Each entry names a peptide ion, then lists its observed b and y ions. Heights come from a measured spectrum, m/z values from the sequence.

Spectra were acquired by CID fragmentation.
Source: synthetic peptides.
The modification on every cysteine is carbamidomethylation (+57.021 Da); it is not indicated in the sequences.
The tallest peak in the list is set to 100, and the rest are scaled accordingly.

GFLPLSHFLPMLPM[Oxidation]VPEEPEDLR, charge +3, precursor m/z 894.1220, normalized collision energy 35
288.203, 4 (y2)
492.735, 10 (y8^2+)
542.269, 1 (y9^2+)
555.311, 1 (b10^2+)
620.831, 8 (b11^2+)
629.325, 14 (y5)
664.314, 48 (y11^2+)
677.373, 16 (b12^2+)
720.856, 9 (y12^2+)
725.899, 1 (b13^2+)
758.368, 4 (y6)
799.417, 12 (b14^2+)
834.902, 79 (y14^2+)
848.951, 100 (b15^2+)
961.999, 2 (b17^2+)
984.463, 88 (y8)
1012.561, 46 (b9)
1026.520, 7 (b18^2+)
1083.532, 8 (y9)
1182.092, 6 (y20^2+)
1197.081, 3 (b21^2+)
1230.567, 1 (y10)
1240.655, 4 (b11)
1253.623, 3 (b22^2+)
1312.169, 9 (y22^2+)
1327.620, 15 (y11)
1353.739, 35 (b12)
1696.895, 5 (b15)

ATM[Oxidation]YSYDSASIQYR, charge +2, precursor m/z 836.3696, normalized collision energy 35
320.127, 8 (b3)
338.182, 24 (y2)
412.717, 1 (y7^2+)
466.241, 85 (y3)
470.230, 1 (y8^2+)
483.191, 12 (b4)
551.762, 17 (y9^2+)
570.223, 16 (b5)
579.325, 38 (y4)
666.357, 100 (y5)
676.810, 4 (y11^2+)
733.286, 13 (b6)
737.394, 53 (y6)
750.327, 42 (y12^2+)
800.851, 10 (y13^2+)
824.426, 37 (y7)
848.313, 7 (b7)
935.345, 11 (b8)
939.453, 86 (y8)
1006.382, 23 (b9)
1093.414, 10 (b10)
1102.516, 65 (y9)
1189.548, 64 (y10)
1206.498, 10 (b11)
1334.557, 14 (b12)
1352.612, 35 (y11)
1497.620, 7 (b13)
1499.647, 1 (y12)

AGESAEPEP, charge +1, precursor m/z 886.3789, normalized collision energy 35
342.166, 5 (y3)
416.178, 11 (b5)
471.209, 100 (y4)
542.246, 11 (y5)
545.220, 1 (b6)
629.278, 6 (y6)
642.273, 69 (b7)
758.320, 5 (y7)
771.316, 3 (b8)

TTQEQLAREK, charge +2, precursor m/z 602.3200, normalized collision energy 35
203.103, 6 (b2)
276.155, 12 (y2)
331.161, 5 (b3)
372.722, 2 (y6^2+)
432.257, 54 (y3)
437.243, 5 (y7^2+)
460.204, 28 (b4)
464.746, 10 (b8^2+)
501.272, 100 (y8^2+)
503.294, 82 (y4)
529.267, 8 (b9^2+)
551.796, 59 (y9^2+)
588.262, 13 (b5)
616.378, 58 (y5)
701.346, 11 (b6)
744.436, 71 (y6)
772.384, 7 (b7)
873.479, 67 (y7)
928.485, 42 (b8)
1001.537, 36 (y8)
1057.527, 43 (b9)

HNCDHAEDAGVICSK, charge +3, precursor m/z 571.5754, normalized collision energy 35
234.145, 6 (y2)
252.109, 8 (b2)
303.668, 2 (y5^2+)
332.616, 67 (b5^2+)
367.697, 1 (y7^2+)
368.135, 44 (b6^2+)
394.175, 19 (y3)
412.140, 1 (b3)
425.210, 3 (y8^2+)
432.656, 42 (b7^2+)
489.732, 1 (y9^2+)
490.170, 100 (b8^2+)
507.260, 38 (y4)
525.688, 68 (b9^2+)
527.167, 22 (b4)
554.199, 52 (b10^2+)
593.780, 12 (y11^2+)
603.733, 45 (b11^2+)
606.328, 15 (y5)
651.293, 5 (y12^2+)
660.275, 9 (b12^2+)
663.349, 65 (y6)
664.226, 41 (b5)
731.308, 20 (y13^2+)
734.387, 41 (y7)
735.263, 19 (b6)
740.291, 10 (b13^2+)
783.807, 7 (b14^2+)
788.330, 62 (y14^2+)
849.413, 49 (y8)
864.305, 2 (b7)
978.456, 32 (y9)
979.332, 14 (b8)
1049.493, 13 (y10)
1050.369, 7 (b9)
1107.391, 1 (b10)
1206.459, 3 (b11)

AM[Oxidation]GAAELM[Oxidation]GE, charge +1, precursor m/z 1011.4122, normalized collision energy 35
347.138, 2 (b4)
352.117, 6 (y3)
418.175, 2 (b5)
465.201, 17 (y4)
547.218, 21 (b6)
594.244, 10 (y5)
660.302, 55 (b7)
665.281, 26 (y6)
736.318, 10 (y7)
793.340, 72 (y8)
807.338, 100 (b8)
864.359, 48 (b9)
940.375, 6 (y9)

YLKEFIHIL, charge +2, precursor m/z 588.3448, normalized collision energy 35
245.186, 11 (y2)
277.155, 11 (b2)
382.245, 15 (y3)
386.224, 3 (y6^2+)
405.250, 2 (b3)
450.271, 65 (y7^2+)
466.255, 64 (b7^2+)
495.329, 7 (y4)
506.813, 15 (y8^2+)
522.797, 100 (b8^2+)
534.292, 13 (b4)
642.397, 7 (y5)
681.361, 4 (b5)
771.440, 34 (y6)
794.445, 11 (b6)
899.535, 42 (y7)
931.504, 26 (b7)
1044.588, 3 (b8)

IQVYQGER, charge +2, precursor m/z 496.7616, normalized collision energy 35
242.150, 53 (b2)
326.656, 1 (y5^2+)
341.218, 22 (b3)
361.183, 10 (y3)
440.220, 42 (y7^2+)
489.242, 15 (y4)
632.340, 4 (b5)
652.305, 43 (y5)
751.373, 100 (y6)
879.432, 2 (y7)

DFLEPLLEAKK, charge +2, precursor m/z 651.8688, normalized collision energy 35
263.103, 32 (b2)
346.245, 4 (y3)
376.187, 22 (b3)
399.758, 10 (y7^2+)
464.279, 2 (y8^2+)
475.287, 6 (y4)
505.229, 16 (b4)
520.821, 29 (y9^2+)
588.372, 5 (y5)
594.355, 15 (y10^2+)
701.456, 3 (y6)
715.366, 2 (b6)
798.508, 100 (y7)
828.450, 3 (b7)
927.551, 46 (y8)
957.493, 4 (b8)
1028.530, 3 (b9)
1040.635, 20 (y9)